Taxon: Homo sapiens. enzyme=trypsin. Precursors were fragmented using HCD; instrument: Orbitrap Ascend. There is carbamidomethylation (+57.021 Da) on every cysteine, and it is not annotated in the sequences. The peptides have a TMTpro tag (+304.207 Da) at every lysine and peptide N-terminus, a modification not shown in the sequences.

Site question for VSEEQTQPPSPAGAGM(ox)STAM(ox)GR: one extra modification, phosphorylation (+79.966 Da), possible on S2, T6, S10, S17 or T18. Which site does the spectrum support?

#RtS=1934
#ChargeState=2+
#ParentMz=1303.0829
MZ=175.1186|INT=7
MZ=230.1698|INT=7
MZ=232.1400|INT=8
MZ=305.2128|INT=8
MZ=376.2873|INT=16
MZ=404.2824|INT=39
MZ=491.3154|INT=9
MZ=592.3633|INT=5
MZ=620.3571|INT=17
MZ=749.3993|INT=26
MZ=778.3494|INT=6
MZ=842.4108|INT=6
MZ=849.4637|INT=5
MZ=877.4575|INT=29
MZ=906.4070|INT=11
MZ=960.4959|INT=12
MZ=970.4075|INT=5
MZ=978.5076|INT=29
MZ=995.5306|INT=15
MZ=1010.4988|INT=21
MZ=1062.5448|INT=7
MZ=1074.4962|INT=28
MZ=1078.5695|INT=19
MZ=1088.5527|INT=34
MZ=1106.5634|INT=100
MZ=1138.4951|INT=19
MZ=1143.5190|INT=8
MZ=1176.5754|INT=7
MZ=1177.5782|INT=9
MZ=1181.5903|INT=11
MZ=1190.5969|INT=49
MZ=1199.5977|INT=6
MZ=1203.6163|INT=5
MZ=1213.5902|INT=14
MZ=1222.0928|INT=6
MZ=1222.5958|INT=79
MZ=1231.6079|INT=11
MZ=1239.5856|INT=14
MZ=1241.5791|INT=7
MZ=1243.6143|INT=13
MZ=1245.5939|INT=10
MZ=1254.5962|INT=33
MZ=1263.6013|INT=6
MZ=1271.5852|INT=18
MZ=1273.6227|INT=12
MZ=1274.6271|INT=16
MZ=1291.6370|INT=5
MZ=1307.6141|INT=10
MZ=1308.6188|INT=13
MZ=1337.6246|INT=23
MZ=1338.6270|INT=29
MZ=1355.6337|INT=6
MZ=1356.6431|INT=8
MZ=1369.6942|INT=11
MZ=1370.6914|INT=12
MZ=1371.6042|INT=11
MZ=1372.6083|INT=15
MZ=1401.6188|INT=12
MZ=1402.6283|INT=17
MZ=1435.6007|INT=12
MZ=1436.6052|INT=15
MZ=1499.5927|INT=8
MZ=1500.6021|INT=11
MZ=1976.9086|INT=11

ion(s): b6 at 978.5076, b7 at 1106.5634 and y15 at 1499.5927 | fits: S10 | does not fit: T6. Judged by y10 at 970.4075 and y12 at 1138.4951, the fit is to S10 and not to S17. It is S10, and not S2, that fits b5 at 877.4575, b6 at 978.5076 and b7 at 1106.5634. Site: S10. Peptide: VSEEQTQPPS(ph)PAGAGM(ox)STAM(ox)GR.

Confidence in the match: 0.99
Assigned peaks: 175.12 is y1 | 232.14 is y2 | 970.41 is y10 | 1138.50 is y12 | 1499.59 is y15 | 404.28 is b1 | 491.32 is b2 | 620.36 is b3 | 749.40 is b4 | 877.46 is b5 | 978.51 is b6 | 1106.56 is b7 | 1203.62 is b8 | 778.35 is y8-64 | 906.41 is y10-64 | 1074.50 is y12-64 | 1401.62 is y15-98 | 1435.60 is y15-64 | 960.50 is b6-18 | 1088.55 is b7-18 | 1369.69 is b10-98 | 376.29 is a1 | 592.36 is a3 | 849.46 is a5 | 1078.57 is a7 | 305.21 is whole tag | 1370.69 is b10-98 13C | 1402.63 is y15-98 13C | 1436.61 is y15-64 13C | 1500.60 is y15 13C